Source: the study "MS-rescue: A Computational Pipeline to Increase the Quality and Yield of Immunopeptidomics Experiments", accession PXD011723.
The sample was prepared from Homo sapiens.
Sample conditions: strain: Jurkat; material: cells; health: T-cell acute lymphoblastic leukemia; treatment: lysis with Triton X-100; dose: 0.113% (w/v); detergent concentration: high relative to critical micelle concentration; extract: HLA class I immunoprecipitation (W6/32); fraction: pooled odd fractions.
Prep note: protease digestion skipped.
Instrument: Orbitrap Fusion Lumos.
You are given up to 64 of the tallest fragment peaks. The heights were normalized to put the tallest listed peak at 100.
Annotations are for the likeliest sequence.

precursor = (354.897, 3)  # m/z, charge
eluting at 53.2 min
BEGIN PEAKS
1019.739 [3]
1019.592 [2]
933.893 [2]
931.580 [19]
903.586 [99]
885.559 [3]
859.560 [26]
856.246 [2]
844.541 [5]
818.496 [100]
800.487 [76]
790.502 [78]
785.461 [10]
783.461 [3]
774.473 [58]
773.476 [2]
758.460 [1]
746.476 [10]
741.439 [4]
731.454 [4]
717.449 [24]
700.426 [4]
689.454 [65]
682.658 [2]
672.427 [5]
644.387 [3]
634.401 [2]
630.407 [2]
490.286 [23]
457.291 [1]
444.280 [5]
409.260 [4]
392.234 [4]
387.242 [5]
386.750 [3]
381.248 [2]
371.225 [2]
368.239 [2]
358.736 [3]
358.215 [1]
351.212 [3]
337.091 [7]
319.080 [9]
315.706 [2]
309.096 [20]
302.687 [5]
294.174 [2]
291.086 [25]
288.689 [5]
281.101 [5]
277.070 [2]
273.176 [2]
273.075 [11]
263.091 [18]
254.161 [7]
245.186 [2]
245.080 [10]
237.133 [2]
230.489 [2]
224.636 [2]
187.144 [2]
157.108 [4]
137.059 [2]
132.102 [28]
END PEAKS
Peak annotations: 132.102 = y(1) +L; 245.186 = y(2) +L; 254.161 = b(2) +RP; 302.687 = b(5)++ +RPP; 717.449 = b(6) +I; 818.496 = b(7) +T; 931.580 = b(8) +L; 237.133 = b(2)-NH3; 490.286 = b(4)-NH3; 294.174 = b(5)-NH3++; 700.426 = b(6)-NH3; 800.487 = b(7)-H2O; 457.291 = b(8)-H2O++; 689.454 = a(6); 790.502 = a(7); 903.586 = a(8); 351.212 = int PRP
Top hit: RPRPPITLL
ID confidence: firm, 99%
Modified residues: none | Calculated monoisotopic mass: 1061.6709 Da | Backbone bonds with an ion: 5 of 8 | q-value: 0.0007 | Protein match: Histone deacetylase complex subunit SAP130 (SAP130, Q9H0E3) | Location: 892-900 | Protein's organism: Homo sapiens | Measured neutral mass: 1061.669 Da | Order taken from the database: R1-P2, R3-P5